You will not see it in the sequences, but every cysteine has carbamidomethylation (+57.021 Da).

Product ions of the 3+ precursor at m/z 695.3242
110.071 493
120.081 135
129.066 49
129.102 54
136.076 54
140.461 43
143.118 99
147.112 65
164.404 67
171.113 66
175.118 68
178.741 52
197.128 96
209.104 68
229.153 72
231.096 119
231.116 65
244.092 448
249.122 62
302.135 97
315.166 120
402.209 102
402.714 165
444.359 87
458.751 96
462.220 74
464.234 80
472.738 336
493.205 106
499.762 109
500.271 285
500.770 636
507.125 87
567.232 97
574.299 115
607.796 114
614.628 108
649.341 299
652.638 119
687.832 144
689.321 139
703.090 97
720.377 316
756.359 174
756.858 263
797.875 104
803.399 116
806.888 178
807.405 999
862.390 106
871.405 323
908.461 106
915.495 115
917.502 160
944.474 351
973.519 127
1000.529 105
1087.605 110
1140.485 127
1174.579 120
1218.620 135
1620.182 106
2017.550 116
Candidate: AGDVETHAEMVHSAFQAQR
P(correct): 99%
Modifications: none
Elemental formula: C87H134N28O30S
Matched intensity: 54%
Bond coverage: 12 of 18
Protein match: Adenylyl cyclase-associated protein 2 (CAP2, P40123)
Organism: Homo sapiens
Order taken from the database: A1-G2, A8-E9, M10-V11, F15-Q18
Fragment matches:
* 110.071 = immonium H
* 120.081 = immonium F
* 129.066 = b2
* 175.118 = y1
* 209.104 = internal HA
* 231.096 = internal ET
* 231.116 = internal MV
* 244.092 = b3
* 472.738 = y8++
* 649.341 = y5
* 652.638 = y17+++
* 687.832 = y12++
* 689.321 = prec-H2O+++
* 720.377 = y6
* 756.359 = y13++
* 756.858 = y13++ iso1
* 797.875 = y14-H2O++
* 806.888 = y14++
* 807.405 = y7
* 871.405 = y15++
* 944.474 = y8
* 1140.485 = b11
* 1174.579 = y10

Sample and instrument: The sample under study is from Homo sapiens. Ion dissociation was performed by HCD.